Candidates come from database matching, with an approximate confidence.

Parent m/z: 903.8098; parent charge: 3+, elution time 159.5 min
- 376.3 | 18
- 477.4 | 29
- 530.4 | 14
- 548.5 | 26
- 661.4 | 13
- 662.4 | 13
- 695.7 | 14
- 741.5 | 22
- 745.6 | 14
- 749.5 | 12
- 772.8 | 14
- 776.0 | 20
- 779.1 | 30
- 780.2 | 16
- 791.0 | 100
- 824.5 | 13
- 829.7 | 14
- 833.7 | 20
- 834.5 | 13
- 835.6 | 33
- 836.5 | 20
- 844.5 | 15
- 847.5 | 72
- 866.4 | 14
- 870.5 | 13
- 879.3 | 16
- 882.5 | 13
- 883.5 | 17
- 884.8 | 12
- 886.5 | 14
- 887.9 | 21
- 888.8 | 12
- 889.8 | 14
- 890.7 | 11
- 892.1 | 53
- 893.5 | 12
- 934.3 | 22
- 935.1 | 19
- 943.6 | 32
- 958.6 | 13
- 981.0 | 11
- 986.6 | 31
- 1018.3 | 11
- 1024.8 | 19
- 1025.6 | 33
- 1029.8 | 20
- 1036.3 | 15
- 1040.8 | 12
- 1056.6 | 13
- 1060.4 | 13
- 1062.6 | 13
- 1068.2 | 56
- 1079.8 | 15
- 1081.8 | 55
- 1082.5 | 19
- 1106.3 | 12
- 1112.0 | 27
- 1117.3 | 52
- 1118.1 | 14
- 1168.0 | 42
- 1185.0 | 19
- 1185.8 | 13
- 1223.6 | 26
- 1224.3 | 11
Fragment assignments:
376.3: y1
477.4: y2
548.5: y3
661.4: y4
741.5: y11^2
779.1: b13^2
824.5: y5
835.6: b14^2
943.6: b16^2
1081.8: b18^2
1117.3: b19^2
1168.0: b20^2
Ranking:
1) [TMT6plex]-GTSTYDGFGLAWAISEYIATK[TMT6plex]: 0.90
Chemical formula: C120[13C]8H191N25[15N]2O37 | Monoisotopic mass: 2708.4103 Da | Precursor error: -1.0 ppm | Bonds covered: 8 of 20 | Protein: DNA mismatch repair protein Msh2 (MSH2, P43246) | Location: 753-773 | Taxon: Homo sapiens | Precursor neutral mass: 2708.408 Da

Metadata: Organism(s): Homo sapiens. The peptides result from digestion with trypsin. Recorded with CID fragmentation (instrument: Orbitrap Fusion Lumos). Expect fragment mass errors of up to 0.5 m/z.